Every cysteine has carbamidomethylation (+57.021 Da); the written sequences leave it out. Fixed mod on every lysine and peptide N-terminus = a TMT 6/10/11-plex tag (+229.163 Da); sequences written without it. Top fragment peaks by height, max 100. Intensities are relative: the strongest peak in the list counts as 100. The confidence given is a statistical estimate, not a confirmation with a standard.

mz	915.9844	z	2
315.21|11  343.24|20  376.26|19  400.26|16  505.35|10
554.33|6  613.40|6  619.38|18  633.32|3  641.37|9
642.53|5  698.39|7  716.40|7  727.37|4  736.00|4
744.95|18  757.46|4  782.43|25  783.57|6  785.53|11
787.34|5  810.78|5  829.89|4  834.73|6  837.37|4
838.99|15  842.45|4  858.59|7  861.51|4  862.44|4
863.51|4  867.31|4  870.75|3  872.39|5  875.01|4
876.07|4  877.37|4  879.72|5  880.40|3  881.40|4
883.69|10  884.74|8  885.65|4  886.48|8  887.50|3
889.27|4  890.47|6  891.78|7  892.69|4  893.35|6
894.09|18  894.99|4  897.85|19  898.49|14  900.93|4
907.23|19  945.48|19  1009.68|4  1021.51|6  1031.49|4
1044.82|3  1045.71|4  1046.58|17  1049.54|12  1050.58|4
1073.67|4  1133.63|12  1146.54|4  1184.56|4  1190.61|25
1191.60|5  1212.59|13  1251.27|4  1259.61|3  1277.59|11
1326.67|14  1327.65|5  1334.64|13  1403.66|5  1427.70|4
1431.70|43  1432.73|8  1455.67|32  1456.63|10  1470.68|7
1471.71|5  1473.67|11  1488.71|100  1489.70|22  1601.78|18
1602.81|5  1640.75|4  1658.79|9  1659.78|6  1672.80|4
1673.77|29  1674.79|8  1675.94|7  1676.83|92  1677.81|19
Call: IGPGSGSTYYNEK
Est. probability: 99%
Monoisotopic mass: 1829.9565 Da
Precursor mass error: -1.2 ppm
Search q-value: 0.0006
Precursor neutral mass: 1829.954 Da
Fragment assignments:
315.21	a1
343.24	b1
376.26	y1
400.26	b2
505.35	y2
554.33	b4
613.40	a5
619.38	y3
641.37	b5
698.39	b6
716.40	y11²⁺
744.95	y12²⁺
757.46	a7
782.43	y4
783.57	y4 13C
785.53	b7
886.48	b8
887.50	b8 13C
907.23	p-H2O²⁺
945.48	y5
1021.51	a9
1031.49	b9-H2O
1046.58	y6
1049.54	b9
1050.58	b9 13C
1133.63	y7
1190.61	y8
1191.60	y8 13C
1212.59	b10
1259.61	y9-H2O
1277.59	y9
1326.67	b11
1327.65	b11 13C
1334.64	y10
1427.70	a12
1431.70	y11
1432.73	y11 13C
1455.67	b12
1456.63	b12 13C
1470.68	y12-H2O
1488.71	y12
1489.70	y12 13C

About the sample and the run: Sample origin: Mus musculus. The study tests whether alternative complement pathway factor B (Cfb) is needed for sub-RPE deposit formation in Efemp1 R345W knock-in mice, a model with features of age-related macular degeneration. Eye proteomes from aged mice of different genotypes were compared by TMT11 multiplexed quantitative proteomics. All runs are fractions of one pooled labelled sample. Digestion protease: trypsin. MS/MS on Orbitrap Fusion Lumos, fragmentation by CID. MS2 resolution: low (0.5 m/z tolerance).